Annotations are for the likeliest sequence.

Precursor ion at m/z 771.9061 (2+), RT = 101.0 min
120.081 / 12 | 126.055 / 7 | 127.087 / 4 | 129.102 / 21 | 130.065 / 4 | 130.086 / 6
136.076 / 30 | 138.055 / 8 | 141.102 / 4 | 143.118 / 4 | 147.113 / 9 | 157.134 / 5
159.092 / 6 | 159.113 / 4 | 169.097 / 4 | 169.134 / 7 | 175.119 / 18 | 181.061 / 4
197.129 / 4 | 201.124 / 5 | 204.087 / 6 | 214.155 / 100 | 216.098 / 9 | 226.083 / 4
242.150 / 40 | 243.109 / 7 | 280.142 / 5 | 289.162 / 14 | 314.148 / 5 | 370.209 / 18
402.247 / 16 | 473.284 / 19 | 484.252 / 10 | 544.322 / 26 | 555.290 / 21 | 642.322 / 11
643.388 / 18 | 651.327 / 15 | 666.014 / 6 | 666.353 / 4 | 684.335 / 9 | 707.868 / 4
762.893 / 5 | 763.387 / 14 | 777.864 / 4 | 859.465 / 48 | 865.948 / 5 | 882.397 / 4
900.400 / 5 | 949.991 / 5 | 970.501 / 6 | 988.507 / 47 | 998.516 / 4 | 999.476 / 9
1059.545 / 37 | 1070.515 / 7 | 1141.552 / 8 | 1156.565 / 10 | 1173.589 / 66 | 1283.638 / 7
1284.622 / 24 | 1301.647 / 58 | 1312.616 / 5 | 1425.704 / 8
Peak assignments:
- y1, 175.12
- y2, 289.16
- y3, 402.25
- y4, 473.28
- y5, 544.32
- y6, 643.39
- y8, 859.47
- y9, 988.51
- y10, 1059.55
- y11, 1173.59
- y12, 1301.65
- y12²⁺, 651.33
- y13²⁺, 707.87
- b2, 242.15
- b3, 370.21
- b4, 484.25
- b5, 555.29
- b6, 684.34
- b8, 900.40
- b9, 999.48
- b10, 1070.52
- b11, 1141.55
- y9-H2O, 970.50
- y11-NH3, 1156.57
- y12-H2O, 1283.64
- y12-NH3, 1284.62
- y12-H2O²⁺, 642.32
- b8-H2O, 882.40
- a2, 214.16
- parent-H2O²⁺, 762.89
- parent-NH3²⁺, 763.39
- internal-QN, 243.11
- internal-QNA, 314.15
Assignment: [+57.0215]-ALQNAESEVAALNR
Probability: 80%

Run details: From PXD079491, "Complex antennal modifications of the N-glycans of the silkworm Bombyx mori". Material from Bombyx mori was analysed. Digestion enzyme: trypsin. The fragmentation method was HCD, and the measurements were made on Q Exactive HF.